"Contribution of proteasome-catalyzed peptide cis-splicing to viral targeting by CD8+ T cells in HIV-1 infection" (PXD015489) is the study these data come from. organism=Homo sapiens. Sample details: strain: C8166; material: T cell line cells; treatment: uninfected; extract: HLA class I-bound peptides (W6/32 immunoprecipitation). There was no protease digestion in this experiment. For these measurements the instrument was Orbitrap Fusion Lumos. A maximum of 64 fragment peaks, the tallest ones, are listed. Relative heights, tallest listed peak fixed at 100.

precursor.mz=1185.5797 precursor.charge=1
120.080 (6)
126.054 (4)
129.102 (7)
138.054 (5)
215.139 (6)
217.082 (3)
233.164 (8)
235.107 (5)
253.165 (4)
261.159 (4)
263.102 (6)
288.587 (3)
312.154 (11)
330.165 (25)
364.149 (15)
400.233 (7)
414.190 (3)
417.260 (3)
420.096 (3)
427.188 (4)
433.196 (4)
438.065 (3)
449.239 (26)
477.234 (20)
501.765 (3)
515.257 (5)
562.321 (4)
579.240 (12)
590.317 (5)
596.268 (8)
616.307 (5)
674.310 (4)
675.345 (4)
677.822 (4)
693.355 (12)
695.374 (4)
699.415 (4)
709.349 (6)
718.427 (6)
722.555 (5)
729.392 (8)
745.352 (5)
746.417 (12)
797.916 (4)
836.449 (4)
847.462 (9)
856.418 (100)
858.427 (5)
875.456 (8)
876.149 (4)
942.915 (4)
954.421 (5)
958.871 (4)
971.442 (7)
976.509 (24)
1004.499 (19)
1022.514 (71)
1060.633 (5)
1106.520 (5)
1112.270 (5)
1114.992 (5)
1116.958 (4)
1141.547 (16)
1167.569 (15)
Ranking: {"LTDFIREEY": "99%"}
Calculated monoisotopic mass: 1184.5714 Da
Error: +0.9 ppm
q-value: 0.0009
Protein: Threonine--tRNA ligase 2, cytoplasmic (TARS3, A2RTX5)
Residues: 435-443
Organism: Homo sapiens
Measured neutral mass: 1184.572 Da
Order taken from the database: L1-T2
Fragment assignments: 856.418 (y6), 449.239 (a4), 330.165 (b3), 976.509 (a8), 477.234 (b4), 1004.499 (b8), 1167.569 (precursor-H2O), 364.149 (internal TDF), 579.240 (y4-NH3), 746.417 (b6), 847.462 (a7), 875.456 (b7), 596.268 (y4), 233.164 (internal FI-CO), 729.392 (b6-NH3), 971.442 (y7), 709.349 (y5), 215.139 (b2), 718.427 (a6), 120.080 (immonium F), 263.102 (internal DF), 954.421 (y7-NH3), 590.317 (b5), 858.427 (b7-NH3), 235.107 (internal DF-CO), 261.159 (internal FI), 562.321 (a5), 217.082 (internal TD), 417.260 (internal FIR)